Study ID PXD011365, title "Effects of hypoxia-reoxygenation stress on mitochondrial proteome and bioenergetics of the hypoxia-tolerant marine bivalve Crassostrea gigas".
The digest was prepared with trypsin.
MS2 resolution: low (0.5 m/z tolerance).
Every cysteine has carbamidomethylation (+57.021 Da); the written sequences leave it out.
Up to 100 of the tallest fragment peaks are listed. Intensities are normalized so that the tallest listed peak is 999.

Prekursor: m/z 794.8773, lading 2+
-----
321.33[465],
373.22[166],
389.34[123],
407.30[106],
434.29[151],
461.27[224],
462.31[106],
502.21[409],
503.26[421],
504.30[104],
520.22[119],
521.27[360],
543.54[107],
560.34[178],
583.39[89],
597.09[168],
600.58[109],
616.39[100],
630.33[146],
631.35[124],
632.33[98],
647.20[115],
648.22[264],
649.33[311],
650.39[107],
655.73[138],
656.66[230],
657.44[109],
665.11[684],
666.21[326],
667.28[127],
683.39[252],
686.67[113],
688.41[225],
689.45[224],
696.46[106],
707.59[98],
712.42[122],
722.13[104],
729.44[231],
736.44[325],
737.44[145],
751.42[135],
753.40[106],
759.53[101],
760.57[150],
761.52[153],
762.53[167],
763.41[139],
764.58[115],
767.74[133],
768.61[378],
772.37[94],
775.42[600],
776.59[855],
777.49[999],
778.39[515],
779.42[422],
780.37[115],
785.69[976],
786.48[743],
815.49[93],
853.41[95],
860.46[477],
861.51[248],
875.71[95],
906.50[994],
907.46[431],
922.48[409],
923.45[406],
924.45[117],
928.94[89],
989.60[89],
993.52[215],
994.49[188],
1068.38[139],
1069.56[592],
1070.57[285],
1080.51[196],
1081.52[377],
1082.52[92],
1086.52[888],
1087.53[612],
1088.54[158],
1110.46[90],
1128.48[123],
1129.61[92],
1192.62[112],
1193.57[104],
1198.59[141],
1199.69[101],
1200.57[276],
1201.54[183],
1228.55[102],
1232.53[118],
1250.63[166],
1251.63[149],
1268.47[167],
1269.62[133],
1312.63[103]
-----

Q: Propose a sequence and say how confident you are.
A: EFNEYLGSQSISSK
Estimated confidence: 99%
Other contenders: n/a

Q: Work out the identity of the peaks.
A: 906.50 [y9], 785.69 [precursor-H2O 2+], 1069.56 [y10], 321.33 [y3], 907.46 [y9 isotope], 503.26 [b4-NH3 or y5-H2O], 502.21 [b4-H2O], 521.27 [y5], 736.44 [y7], 649.33 [y6], 1070.57 [y10 isotope], 683.39 [b5], 373.22 [b3-H2O], 1250.63 [b11-H2O], 434.29 [y4], 1251.63 [b11-H2O isotope], 737.44 [y7 isotope], 1198.59 [y11], 1068.38 [b9], 520.22 [b4], 650.39 [y6 isotope], 1312.63 [y12], 1199.69 [y11 isotope], 853.41 [b7]

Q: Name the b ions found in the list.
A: b4, b5, b7 and b9.

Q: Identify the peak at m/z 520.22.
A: The peak at m/z 520.22 is assigned to b4, which represents the first 4 residues (EFNE), charge 1+.